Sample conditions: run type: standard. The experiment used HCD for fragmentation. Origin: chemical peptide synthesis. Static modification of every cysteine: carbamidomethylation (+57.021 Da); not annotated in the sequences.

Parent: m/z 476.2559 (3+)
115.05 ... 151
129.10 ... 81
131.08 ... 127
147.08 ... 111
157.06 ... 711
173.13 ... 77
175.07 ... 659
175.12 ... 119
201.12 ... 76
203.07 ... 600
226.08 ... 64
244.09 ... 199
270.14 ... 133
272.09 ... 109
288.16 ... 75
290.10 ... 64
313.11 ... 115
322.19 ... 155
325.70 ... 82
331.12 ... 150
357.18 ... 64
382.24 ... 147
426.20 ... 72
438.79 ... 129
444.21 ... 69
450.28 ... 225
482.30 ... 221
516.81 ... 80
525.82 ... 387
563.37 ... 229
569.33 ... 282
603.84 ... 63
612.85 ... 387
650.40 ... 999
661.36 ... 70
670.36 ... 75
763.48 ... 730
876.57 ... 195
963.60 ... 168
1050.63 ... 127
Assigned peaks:
173.13 internal-SL-CO
175.07 a2
175.12 y1
201.12 internal-SL
203.07 b2
270.14 internal-SSL-H2O
272.09 b3-H2O
288.16 internal-SSL
290.10 b3
322.19 y2
325.70 y5++
382.24 y6++
438.79 y7++
450.28 y3
482.30 y8++
516.81 y9-H2O++
525.82 y9++
563.37 y4
569.33 y10++
603.84 y11-H2O++
612.85 y11++
650.40 y5
661.36 y12-H2O++
670.36 y12++
763.48 y6
876.57 y7
963.60 y8
1050.63 y9
Candidate: SDSSSSLLSLKFR
Assignment confidence: 99%
Alternative assignments: none
Modifications: none
Calculated mass: 1425.7464 Da
Precursor error: -0.3 ppm
Intensity explained: 78%
Order not fixed by the main ion series: none